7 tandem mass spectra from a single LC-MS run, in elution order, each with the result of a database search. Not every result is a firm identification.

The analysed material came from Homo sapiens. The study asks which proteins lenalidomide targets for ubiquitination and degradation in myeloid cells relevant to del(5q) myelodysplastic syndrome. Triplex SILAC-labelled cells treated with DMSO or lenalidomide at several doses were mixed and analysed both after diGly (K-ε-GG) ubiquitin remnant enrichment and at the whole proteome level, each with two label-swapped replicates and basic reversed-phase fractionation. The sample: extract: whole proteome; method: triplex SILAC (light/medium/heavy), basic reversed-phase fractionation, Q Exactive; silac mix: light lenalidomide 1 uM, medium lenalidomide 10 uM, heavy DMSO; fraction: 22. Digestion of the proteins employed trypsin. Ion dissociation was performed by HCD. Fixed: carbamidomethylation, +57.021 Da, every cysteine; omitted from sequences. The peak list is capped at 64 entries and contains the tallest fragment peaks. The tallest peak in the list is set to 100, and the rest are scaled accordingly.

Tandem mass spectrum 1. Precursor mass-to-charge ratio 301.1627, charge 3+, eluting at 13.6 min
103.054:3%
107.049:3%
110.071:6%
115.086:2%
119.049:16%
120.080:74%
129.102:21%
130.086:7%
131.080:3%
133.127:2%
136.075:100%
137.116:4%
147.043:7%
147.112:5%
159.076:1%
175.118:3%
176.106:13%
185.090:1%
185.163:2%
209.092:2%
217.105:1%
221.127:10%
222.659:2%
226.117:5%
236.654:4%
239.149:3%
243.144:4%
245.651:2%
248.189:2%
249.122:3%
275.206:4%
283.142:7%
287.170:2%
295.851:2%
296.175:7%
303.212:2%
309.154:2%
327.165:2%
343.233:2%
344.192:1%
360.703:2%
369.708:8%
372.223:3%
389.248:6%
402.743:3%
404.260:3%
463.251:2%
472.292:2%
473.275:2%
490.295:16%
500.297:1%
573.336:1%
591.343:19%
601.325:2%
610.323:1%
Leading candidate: YFTTNKK (confidence 0.99)
Elemental formula: C42H64N10O12
Calculated mass: 900.4705 Da
Protein: AP-2 complex subunit beta (AP2B1, P63010)
Interpreted peaks:
103.054:3% = ?
107.049:3% = ?
110.071:6% = ?
115.086:2% = ?
119.049:16% = ?
120.080:74% = immonium F
129.102:21% = y1-18
130.086:7% = y1-17
131.080:3% = ?
133.127:2% = ?
136.075:100% = immonium Y
137.116:4% = ?
147.043:7% = ?
147.112:5% = y1
159.076:1% = ?
175.118:3% = ?
176.106:13% = ?
185.090:1% = ?
185.163:2% = ?
209.092:2% = ?
217.105:1% = ?
221.127:10% = int(FT-28)
222.659:2% = ?
226.117:5% = ?
236.654:4% = ?
239.149:3% = ?
243.144:4% = int(NK)
245.651:2% = y4(2+)
248.189:2% = ?
249.122:3% = int(FT)
275.206:4% = y2
283.142:7% = a2
287.170:2% = y5-18(2+)
295.851:2% = ?
296.175:7% = y5(2+)
303.212:2% = ?
309.154:2% = ?
327.165:2% = ?
343.233:2% = ?
344.192:1% = int(TNK)
360.703:2% = y6-18(2+)
369.708:8% = y6(2+)
372.223:3% = y3-17
389.248:6% = y3
402.743:3% = ?
404.260:3% = ?
463.251:2% = ?
472.292:2% = ?
473.275:2% = ?
490.295:16% = y4
500.297:1% = ?
573.336:1% = y5-18
591.343:19% = y5
601.325:2% = ?
610.323:1% = ?

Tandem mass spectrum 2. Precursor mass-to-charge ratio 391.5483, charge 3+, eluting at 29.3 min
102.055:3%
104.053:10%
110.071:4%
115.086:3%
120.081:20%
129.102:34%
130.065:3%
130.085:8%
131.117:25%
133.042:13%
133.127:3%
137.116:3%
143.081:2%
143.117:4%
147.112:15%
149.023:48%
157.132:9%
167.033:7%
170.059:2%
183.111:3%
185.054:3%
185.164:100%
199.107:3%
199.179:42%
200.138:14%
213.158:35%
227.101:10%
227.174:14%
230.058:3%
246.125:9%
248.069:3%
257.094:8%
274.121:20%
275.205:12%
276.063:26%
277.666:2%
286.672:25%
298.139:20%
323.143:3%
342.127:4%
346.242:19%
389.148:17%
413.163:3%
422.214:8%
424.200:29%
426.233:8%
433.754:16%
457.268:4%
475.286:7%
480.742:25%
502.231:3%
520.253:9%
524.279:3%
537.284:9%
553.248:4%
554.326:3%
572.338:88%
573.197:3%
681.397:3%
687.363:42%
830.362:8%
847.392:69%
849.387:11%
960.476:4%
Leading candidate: VLLCDPEAKK (confidence 0.99)
Elemental formula: C51H89N13O16S
Calculated mass: 1171.6271 Da
Protein: Protein RRP5 homolog (PDCD11, Q14690)
Interpreted peaks:
102.055:3% = immonium E
104.053:10% = ?
110.071:4% = ?
115.086:3% = ?
120.081:20% = ?
129.102:34% = y1-18
130.065:3% = ?
130.085:8% = y1-17
131.117:25% = ?
133.042:13% = immonium C(cam)
133.127:3% = ?
137.116:3% = ?
143.081:2% = ?
143.117:4% = ?
147.112:15% = y1
149.023:48% = ?
157.132:9% = ?
167.033:7% = ?
170.059:2% = ?
183.111:3% = ?
185.054:3% = ?
185.164:100% = a2
199.107:3% = int(PE-28)
199.179:42% = int(LL-28)
200.138:14% = int(AK)
213.158:35% = b2
227.101:10% = int(PE)
227.174:14% = int(LL)
230.058:3% = ?
246.125:9% = int(LC-28)
248.069:3% = int(CD-28)
257.094:8% = ?
274.121:20% = int(LC)
275.205:12% = y2
276.063:26% = int(CD)
277.666:2% = y5-18(2+)
286.672:25% = y5(2+)
298.139:20% = int(PEA)
323.143:3% = ?
342.127:4% = int(DPE)
346.242:19% = y3
389.148:17% = int(LCD)
413.163:3% = int(DPEA)
422.214:8% = ?
424.200:29% = y7(2+)
426.233:8% = int(PEAK)
433.754:16% = ?
457.268:4% = ?
475.286:7% = y4
480.742:25% = y8(2+)
502.231:3% = int(LLCD)
520.253:9% = ?
524.279:3% = ?
537.284:9% = y9(2+)
553.248:4% = ?
554.326:3% = y5-18
572.338:88% = y5
573.197:3% = ?
681.397:3% = ?
687.363:42% = y6
830.362:8% = y7-17
847.392:69% = y7
849.387:11% = ?
960.476:4% = y8

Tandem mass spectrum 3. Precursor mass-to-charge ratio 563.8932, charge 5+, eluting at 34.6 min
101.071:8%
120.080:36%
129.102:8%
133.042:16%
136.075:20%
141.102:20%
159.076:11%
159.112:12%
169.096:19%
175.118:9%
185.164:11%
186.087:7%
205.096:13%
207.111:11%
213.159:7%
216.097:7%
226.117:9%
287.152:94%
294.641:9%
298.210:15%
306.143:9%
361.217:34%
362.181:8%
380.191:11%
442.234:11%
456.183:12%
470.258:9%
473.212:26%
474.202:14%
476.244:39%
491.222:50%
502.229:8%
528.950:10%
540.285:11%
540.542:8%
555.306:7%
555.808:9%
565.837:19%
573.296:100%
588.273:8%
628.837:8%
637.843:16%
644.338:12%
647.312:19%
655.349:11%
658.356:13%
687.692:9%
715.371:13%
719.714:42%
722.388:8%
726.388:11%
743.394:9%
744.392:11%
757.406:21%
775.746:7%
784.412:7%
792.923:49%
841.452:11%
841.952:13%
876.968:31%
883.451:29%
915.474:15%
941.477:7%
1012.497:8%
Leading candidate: FGTGQPAPTAPRPPGDKKEPAAAPDSVR (confidence 0.90)
Elemental formula: C123H195N37O39
Calculated mass: 2814.4413 Da
Protein: TAF6-like RNA polymerase II p300/CBP-associated factor-associated factor 65 kDa subunit 6L (TAF6L, Q9Y6J9)
Interpreted peaks:
101.071:8% = immonium Q
120.080:36% = immonium F
129.102:8% = ?
133.042:16% = ?
136.075:20% = ?
141.102:20% = int(PA-28)
159.076:11% = int(GT)
159.112:12% = ?
169.096:19% = int(PA)
175.118:9% = y1
185.164:11% = ?
186.087:7% = int(GQ)
205.096:13% = b2
207.111:11% = ?
213.159:7% = ?
216.097:7% = int(GTG)
226.117:9% = int(QP)
287.152:94% = y5(2+)
294.641:9% = ?
298.210:15% = ?
306.143:9% = b3
361.217:34% = y3
362.181:8% = ?
380.191:11% = ?
442.234:11% = y9(2+)
456.183:12% = ?
470.258:9% = ?
473.212:26% = b5-18
474.202:14% = ?
476.244:39% = y4
491.222:50% = b5
502.229:8% = ?
528.950:10% = ?
540.285:11% = ?
540.542:8% = ?
555.306:7% = ?
555.808:9% = ?
565.837:19% = ?
573.296:100% = y5
588.273:8% = b6
628.837:8% = ?
637.843:16% = ?
644.338:12% = y6
647.312:19% = ?
655.349:11% = ?
658.356:13% = ?
687.692:9% = ?
715.371:13% = y7
719.714:42% = y21(3+)
722.388:8% = ?
726.388:11% = ?
743.394:9% = y22(3+)
744.392:11% = ?
757.406:21% = ?
775.746:7% = y23(3+)
784.412:7% = ?
792.923:49% = ?
841.452:11% = ?
841.952:13% = ?
876.968:31% = ?
883.451:29% = y9
915.474:15% = ?
941.477:7% = ?
1012.497:8% = y10

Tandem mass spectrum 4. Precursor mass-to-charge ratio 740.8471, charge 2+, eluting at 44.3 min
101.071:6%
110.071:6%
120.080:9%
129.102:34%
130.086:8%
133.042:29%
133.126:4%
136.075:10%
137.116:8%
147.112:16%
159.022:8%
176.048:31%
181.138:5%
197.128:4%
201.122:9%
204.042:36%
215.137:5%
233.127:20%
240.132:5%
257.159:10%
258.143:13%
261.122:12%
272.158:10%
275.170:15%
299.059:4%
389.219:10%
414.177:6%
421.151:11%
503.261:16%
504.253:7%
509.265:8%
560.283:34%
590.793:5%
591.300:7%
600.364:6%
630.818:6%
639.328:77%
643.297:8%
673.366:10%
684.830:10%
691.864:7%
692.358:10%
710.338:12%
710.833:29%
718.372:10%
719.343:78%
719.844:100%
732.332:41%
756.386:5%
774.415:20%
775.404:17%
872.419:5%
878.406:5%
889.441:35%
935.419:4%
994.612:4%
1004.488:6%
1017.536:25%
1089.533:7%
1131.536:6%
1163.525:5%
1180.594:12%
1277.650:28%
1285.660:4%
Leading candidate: (carb)-CPYKDTLGPMQK (confidence 0.99)
Elemental formula: C63H101N17O20S2
Calculated mass: 1479.6850 Da
Protein: Eukaryotic translation initiation factor 3 subunit G (EIF3G, O75821)
Interpreted peaks:
101.071:6% = immonium Q
110.071:6% = ?
120.080:9% = ?
129.102:34% = y1-18
130.086:8% = y1-17
133.042:29% = immonium C(cam)
133.126:4% = ?
136.075:10% = immonium Y
137.116:8% = ?
147.112:16% = y1
159.022:8% = ?
176.048:31% = a1
181.138:5% = ?
197.128:4% = int(TL-18)
201.122:9% = ?
204.042:36% = b1
215.137:5% = int(TL)
233.127:20% = int(PY-28)
240.132:5% = ?
257.159:10% = y2-18
258.143:13% = y2-17
261.122:12% = int(PY)
272.158:10% = int(TLG)
275.170:15% = y2
299.059:4% = ?
389.219:10% = int(PYK)
414.177:6% = int(GPMQ)
421.151:11% = ?
503.261:16% = y4
504.253:7% = ?
509.265:8% = y9(2+)
560.283:34% = y5
590.793:5% = ?
591.300:7% = ?
600.364:6% = ?
630.818:6% = y11-17(2+)
639.328:77% = y11(2+)
643.297:8% = ?
673.366:10% = y6
684.830:10% = ?
691.864:7% = ?
692.358:10% = ?
710.338:12% = ?
710.833:29% = ?
718.372:10% = int(PYKDTL)
719.343:78% = ?
719.844:100% = ?
732.332:41% = parent-17(2+)
756.386:5% = ?
774.415:20% = y7
775.404:17% = ?
872.419:5% = y8-17
878.406:5% = ?
889.441:35% = y8
935.419:4% = ?
994.612:4% = ?
1004.488:6% = ?
1017.536:25% = y9
1089.533:7% = ?
1131.536:6% = ?
1163.525:5% = ?
1180.594:12% = y10
1277.650:28% = y11
1285.660:4% = ?

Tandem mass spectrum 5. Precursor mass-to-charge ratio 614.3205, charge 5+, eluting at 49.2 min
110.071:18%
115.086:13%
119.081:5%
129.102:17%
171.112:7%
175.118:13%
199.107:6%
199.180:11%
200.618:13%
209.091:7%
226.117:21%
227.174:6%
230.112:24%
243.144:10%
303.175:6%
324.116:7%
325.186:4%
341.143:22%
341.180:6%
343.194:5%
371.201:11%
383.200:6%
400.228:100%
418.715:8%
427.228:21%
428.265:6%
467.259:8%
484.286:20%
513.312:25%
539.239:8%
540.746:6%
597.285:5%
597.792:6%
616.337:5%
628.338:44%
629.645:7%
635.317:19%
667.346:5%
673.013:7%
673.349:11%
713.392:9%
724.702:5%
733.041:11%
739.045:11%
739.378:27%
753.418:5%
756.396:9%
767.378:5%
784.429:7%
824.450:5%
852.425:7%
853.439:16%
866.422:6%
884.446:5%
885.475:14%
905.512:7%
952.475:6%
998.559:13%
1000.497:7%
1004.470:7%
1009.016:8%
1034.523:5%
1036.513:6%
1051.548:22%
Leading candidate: NKQLPTAAPDKTEVTGDHIPTPQDLPQR (confidence 0.99)
Elemental formula: C132H215N39O45
Calculated mass: 3066.5734 Da
Protein: cAMP-regulated phosphoprotein 19 (ARPP19, P56211)
Interpreted peaks:
110.071:18% = immonium H
115.086:13% = ?
119.081:5% = ?
129.102:17% = ?
171.112:7% = int(PT-28)
175.118:13% = y1
199.107:6% = int(PT)
199.180:11% = ?
200.618:13% = y3(2+)
209.091:7% = ?
226.117:21% = b2-17
227.174:6% = ?
230.112:24% = ?
243.144:10% = b2
303.175:6% = y2
324.116:7% = ?
325.186:4% = ?
341.143:22% = int(PQD)
341.180:6% = int(PDK)
343.194:5% = ?
371.201:11% = b3
383.200:6% = y3-17
400.228:100% = y3
418.715:8% = y7-17(2+)
427.228:21% = y7(2+)
428.265:6% = ?
467.259:8% = b4-17
484.286:20% = b4
513.312:25% = y4
539.239:8% = int(PTPQD)
540.746:6% = ?
597.285:5% = ?
597.792:6% = ?
616.337:5% = ?
628.338:44% = y5
629.645:7% = ?
635.317:19% = b18(3+)
667.346:5% = ?
673.013:7% = b19(3+)
673.349:11% = b19(3+) isotope
713.392:9% = ?
724.702:5% = ?
733.041:11% = ?
739.045:11% = b21(3+)
739.378:27% = b21(3+) isotope
753.418:5% = b7
756.396:9% = y6
767.378:5% = ?
784.429:7% = ?
824.450:5% = b8
852.425:7% = b24(3+)
853.439:16% = ?
866.422:6% = ?
884.446:5% = ?
885.475:14% = ?
905.512:7% = ?
952.475:6% = b18(2+)
998.559:13% = ?
1000.497:7% = b19-17(2+)
1004.470:7% = ?
1009.016:8% = b19(2+)
1034.523:5% = y9-17
1036.513:6% = ?
1051.548:22% = y9

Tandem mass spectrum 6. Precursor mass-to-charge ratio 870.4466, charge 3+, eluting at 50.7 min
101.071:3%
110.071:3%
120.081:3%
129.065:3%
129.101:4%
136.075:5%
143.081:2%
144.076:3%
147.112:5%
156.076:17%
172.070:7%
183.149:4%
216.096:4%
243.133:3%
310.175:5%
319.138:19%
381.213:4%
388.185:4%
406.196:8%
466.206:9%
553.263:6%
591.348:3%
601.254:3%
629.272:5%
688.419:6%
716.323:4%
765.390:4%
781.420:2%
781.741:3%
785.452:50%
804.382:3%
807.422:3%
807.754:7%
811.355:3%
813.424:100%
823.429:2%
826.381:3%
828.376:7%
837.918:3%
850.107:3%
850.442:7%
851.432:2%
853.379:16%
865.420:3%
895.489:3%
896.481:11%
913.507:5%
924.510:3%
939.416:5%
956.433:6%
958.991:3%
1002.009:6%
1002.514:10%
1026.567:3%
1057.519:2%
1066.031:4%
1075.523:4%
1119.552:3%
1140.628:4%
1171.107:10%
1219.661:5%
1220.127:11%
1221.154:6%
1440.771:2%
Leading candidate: (carb)-QPPIQSTAGAVPVRNEKGEISMEK (confidence 0.60); YQGRELYERPPHLYAVANAAYK (confidence 0.05)
Interpreted peaks, taking the likeliest candidate:
101.071:3% = immonium Q
110.071:3% = ?
120.081:3% = ?
129.065:3% = ?
129.101:4% = y1-18
136.075:5% = ?
143.081:2% = ?
144.076:3% = a1
147.112:5% = y1
156.076:17% = ?
172.070:7% = b1
183.149:4% = ?
216.096:4% = ?
243.133:3% = ?
310.175:5% = ?
319.138:19% = ?
381.213:4% = ?
388.185:4% = y7-18(2+)
406.196:8% = ?
466.206:9% = ?
553.263:6% = ?
591.348:3% = ?
601.254:3% = ?
629.272:5% = ?
688.419:6% = ?
716.323:4% = ?
765.390:4% = ?
781.420:2% = ?
781.741:3% = ?
785.452:50% = ?
804.382:3% = ?
807.422:3% = ?
807.754:7% = ?
811.355:3% = ?
813.424:100% = y23(3+)
823.429:2% = ?
826.381:3% = ?
828.376:7% = ?
837.918:3% = ?
850.107:3% = ?
850.442:7% = ?
851.432:2% = ?
853.379:16% = ?
865.420:3% = ?
895.489:3% = ?
896.481:11% = ?
913.507:5% = ?
924.510:3% = ?
939.416:5% = ?
956.433:6% = ?
958.991:3% = ?
1002.009:6% = b19(2+)
1002.514:10% = b19(2+) isotope
1026.567:3% = ?
1057.519:2% = y20-17(2+)
1066.031:4% = y20(2+)
1075.523:4% = ?
1119.552:3% = ?
1140.628:4% = ?
1171.107:10% = y22(2+)
1219.661:5% = ?
1220.127:11% = ?
1221.154:6% = ?
1440.771:2% = ?

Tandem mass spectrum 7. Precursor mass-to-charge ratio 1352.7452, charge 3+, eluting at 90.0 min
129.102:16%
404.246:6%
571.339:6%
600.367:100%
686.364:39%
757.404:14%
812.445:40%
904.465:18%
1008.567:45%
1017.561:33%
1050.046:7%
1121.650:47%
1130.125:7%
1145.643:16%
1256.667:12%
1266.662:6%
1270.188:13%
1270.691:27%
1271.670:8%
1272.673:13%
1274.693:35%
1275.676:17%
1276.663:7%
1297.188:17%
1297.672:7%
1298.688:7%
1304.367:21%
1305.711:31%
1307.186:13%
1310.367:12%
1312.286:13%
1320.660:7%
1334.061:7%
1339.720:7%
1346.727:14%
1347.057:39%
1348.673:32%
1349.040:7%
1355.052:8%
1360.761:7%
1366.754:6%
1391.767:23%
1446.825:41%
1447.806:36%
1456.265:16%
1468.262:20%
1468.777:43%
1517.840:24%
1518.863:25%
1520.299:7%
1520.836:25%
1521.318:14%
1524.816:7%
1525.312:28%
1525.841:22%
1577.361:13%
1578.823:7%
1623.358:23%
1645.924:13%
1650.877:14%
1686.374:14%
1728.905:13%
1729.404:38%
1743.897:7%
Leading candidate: KISELDAFLKEPALNEANLSNLKAPLDIPVPDPVKEK (confidence 0.90)
Elemental formula: C184H303N45O57
Calculated mass: 4055.2194 Da
Protein: Proteasome activator complex subunit 1 (PSME1, Q06323)
Interpreted peaks:
129.102:16% = y1-18
404.246:6% = y3
571.339:6% = b5
600.367:100% = y5
686.364:39% = b6
757.404:14% = b7
812.445:40% = y7
904.465:18% = b8
1008.567:45% = y9
1017.561:33% = b9
1050.046:7% = ?
1121.650:47% = y10
1130.125:7% = ?
1145.643:16% = b10
1256.667:12% = b11-18
1266.662:6% = ?
1270.188:13% = b23(2+)
1270.691:27% = b23(2+) isotope
1271.670:8% = ?
1272.673:13% = ?
1274.693:35% = b11
1275.676:17% = ?
1276.663:7% = ?
1297.188:17% = b24-17(2+)
1297.672:7% = ?
1298.688:7% = y24-18(2+)
1304.367:21% = ?
1305.711:31% = b24(2+)
1307.186:13% = ?
1310.367:12% = ?
1312.286:13% = ?
1320.660:7% = ?
1334.061:7% = ?
1339.720:7% = ?
1346.727:14% = parent-18(3+)
1347.057:39% = parent-17(3+)
1348.673:32% = ?
1349.040:7% = ?
1355.052:8% = ?
1360.761:7% = ?
1366.754:6% = ?
1391.767:23% = y26(2+)
1446.825:41% = y13
1447.806:36% = y27-17(2+)
1456.265:16% = y27(2+)
1468.262:20% = b27(2+)
1468.777:43% = ?
1517.840:24% = y14
1518.863:25% = ?
1520.299:7% = y28(2+)
1520.836:25% = ?
1521.318:14% = ?
1524.816:7% = b28(2+)
1525.312:28% = ?
1525.841:22% = ?
1577.361:13% = ?
1578.823:7% = ?
1623.358:23% = ?
1645.924:13% = y15
1650.877:14% = ?
1686.374:14% = ?
1728.905:13% = b32(2+)
1729.404:38% = b32(2+) isotope
1743.897:7% = ?